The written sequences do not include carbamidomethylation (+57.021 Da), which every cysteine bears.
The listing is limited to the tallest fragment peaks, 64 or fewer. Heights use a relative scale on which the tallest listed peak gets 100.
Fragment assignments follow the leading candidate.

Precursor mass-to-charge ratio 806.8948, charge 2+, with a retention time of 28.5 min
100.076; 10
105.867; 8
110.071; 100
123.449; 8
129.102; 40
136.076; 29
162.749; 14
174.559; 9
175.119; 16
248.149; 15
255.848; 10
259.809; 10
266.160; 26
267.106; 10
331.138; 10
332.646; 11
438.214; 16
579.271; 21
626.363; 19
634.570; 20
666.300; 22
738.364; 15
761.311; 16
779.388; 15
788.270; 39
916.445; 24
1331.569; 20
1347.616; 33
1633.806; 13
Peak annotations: 175.119 -> y1 | 579.271 -> y4 | 666.300 -> y5 | 779.388 -> y6 | 916.445 -> y7 | 1347.616 -> y11 | 738.364 -> y12^2 | 266.160 -> b2 | 248.149 -> b2-H2O | 110.071 -> imm. H
Assignment: HKNMSVHLSPCFR, 0.99
Modified residues: only the fixed ones | Molecular formula: C69H109N23O18S2 | Precursor error: -0.7 ppm | Cleavages seen: 7 of 12 | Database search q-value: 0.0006 | Source protein: Small ribosomal subunit protein uS17 (RPS11, P62280) | Position in protein: 106-118 | Organism: Homo sapiens | Measured neutral mass: 1611.775 Da

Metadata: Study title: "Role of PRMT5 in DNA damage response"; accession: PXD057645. Source organism: Homo sapiens. Digest: trypsin. Which instrument and fragmentation? Orbitrap Exploris 240 and HCD.